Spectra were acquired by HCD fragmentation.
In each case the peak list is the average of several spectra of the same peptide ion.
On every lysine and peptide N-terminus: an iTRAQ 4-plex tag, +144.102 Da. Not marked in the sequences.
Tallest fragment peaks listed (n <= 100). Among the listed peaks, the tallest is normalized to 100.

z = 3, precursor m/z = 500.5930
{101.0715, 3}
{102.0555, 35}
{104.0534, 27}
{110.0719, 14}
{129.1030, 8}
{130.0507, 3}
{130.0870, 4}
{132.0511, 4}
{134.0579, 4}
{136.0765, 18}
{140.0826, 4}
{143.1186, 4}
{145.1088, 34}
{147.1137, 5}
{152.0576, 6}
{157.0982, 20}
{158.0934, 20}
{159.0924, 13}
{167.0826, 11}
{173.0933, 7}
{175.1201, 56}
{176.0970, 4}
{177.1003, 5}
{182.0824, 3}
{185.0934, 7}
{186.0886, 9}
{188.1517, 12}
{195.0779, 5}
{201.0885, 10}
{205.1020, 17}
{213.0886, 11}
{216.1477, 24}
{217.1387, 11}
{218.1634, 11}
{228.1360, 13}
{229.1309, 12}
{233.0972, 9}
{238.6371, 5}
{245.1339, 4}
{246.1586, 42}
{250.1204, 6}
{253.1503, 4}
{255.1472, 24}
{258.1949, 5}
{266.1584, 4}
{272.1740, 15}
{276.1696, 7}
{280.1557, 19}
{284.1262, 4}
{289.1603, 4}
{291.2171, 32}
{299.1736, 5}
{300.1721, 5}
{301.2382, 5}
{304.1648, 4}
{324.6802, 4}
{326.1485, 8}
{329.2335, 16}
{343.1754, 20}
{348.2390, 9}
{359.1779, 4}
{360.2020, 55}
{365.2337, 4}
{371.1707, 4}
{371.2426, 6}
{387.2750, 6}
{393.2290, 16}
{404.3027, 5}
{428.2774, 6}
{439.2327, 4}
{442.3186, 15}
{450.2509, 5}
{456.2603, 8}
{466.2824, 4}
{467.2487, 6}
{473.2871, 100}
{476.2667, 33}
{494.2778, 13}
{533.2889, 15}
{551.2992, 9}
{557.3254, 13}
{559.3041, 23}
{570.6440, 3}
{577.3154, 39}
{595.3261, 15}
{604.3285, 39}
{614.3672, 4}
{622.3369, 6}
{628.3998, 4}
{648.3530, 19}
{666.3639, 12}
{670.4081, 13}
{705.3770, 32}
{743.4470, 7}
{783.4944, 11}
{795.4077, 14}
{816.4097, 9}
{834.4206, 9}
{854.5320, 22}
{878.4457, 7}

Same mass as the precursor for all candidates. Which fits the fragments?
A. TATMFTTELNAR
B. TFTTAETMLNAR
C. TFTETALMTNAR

B, sequence TFTTAETMLNAR.

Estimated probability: 0.99
Identified fragments:
- 175.1201: y1
- 360.2020: y3
- 473.2871: y4
- 604.3285: y5
- 705.3770: y6
- 834.4206: y7
- 246.1586: b1
- 393.2290: b2
- 494.2778: b3
- 595.3261: b4
- 666.3639: b5
- 795.4077: b6
- 158.0934: y1-17
- 229.1309: y2-17
- 343.1754: y3-17
- 456.2603: y4-17
- 816.4097: y7-18
- 476.2667: b3-18
- 577.3154: b4-18
- 648.3530: b5-18
- 878.4457: b7-18
- 218.1634: a1
- 365.2337: a2
- 466.2824: a3
- 173.0933: internal TA
- 186.0886: internal NA
- 201.0885: internal AE
- 205.1020: internal TM-28
- 217.1387: internal ML-28
- 228.1360: internal LN
- 233.0972: internal TM
- 245.1339: internal ML
- 299.1736: internal LNA
- 359.1779: internal MLN
- 102.0555: immonium E
- 104.0534: immonium M
- 145.1088: cleaved tag